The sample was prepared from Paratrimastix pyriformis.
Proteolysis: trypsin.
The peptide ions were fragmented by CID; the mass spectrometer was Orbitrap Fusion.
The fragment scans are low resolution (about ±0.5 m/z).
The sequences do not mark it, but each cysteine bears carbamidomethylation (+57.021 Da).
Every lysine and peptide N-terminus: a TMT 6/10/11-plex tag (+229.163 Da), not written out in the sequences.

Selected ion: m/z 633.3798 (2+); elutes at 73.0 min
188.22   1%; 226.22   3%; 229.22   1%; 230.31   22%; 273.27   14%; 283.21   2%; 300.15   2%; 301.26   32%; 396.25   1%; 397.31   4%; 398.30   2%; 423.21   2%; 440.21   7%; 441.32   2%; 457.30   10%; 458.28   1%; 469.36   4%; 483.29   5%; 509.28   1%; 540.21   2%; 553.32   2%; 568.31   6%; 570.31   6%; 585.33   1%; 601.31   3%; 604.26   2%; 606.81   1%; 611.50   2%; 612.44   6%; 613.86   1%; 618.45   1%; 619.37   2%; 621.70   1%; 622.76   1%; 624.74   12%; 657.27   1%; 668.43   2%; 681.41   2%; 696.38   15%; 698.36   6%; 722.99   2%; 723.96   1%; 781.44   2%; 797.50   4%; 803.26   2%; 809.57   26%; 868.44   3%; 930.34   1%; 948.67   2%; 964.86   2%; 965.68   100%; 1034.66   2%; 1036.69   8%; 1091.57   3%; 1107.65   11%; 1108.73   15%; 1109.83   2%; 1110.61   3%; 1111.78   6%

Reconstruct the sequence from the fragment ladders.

The neutral mass of the precursor (m/z 633.3798, 2+) is 1264.745 Da.

Reading from the C-terminal end, the y series starts at water plus a proton (19.018):
y? 457.30: +438.28 = a gap that this step does not resolve
y? 570.31: +113.01 = L/I
y? 698.36: +128.05 = Q
y? 797.50: +99.14 = V
y? 868.44: +70.94 = A
y? 965.68: +97.24 = P
From the last y ion to the whole peptide (MH+): 300.07 = A with the terminal +229.16

From the N-terminus, the b series, with one proton (1.007) as its origin:
b1 301.26: +300.25 = A with the terminal +229.16
b3 469.36: +168.10 = a gap that could be A + P
b4 568.31: +98.95 = V
b5 696.38: +128.07 = Q
b6 809.57: +113.19 = L/I
b8 1034.66: +225.09 = a gap that could be P + Q
b9 1091.57: +56.91 = G
MH+ minus water minus the last b ion: 156.17 = R

The steps fix APAVQL[225.09 Da]GR, where a mass stands for residues that they leave open. Any L could be I.

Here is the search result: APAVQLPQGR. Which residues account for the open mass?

PQ accounts for the 225.09 gap (calc. 225.111).
Its calculated mass is 1264.745 Da, and the precursor gives 1264.745.

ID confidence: 0.99
Ion assignments: 965.68 [y9]; 301.26 [b1]; 809.57 [b6]; 696.38 [b5]; 273.27 [a1]; 624.74 [prec-H2O(2+)]; 457.30 [y4]; 440.21 [y4-NH3]; 570.31 [y5]; 698.36 [y6]; 568.31 [b4]; 483.29 [y9(2+)]; 797.50 [y7]; 469.36 [b3]; 868.44 [y8]; 1091.57 [b9]; 553.32 [y5-NH3]; 1034.66 [b8]; 681.41 [y6-NH3]; 458.28 [y4 M+1]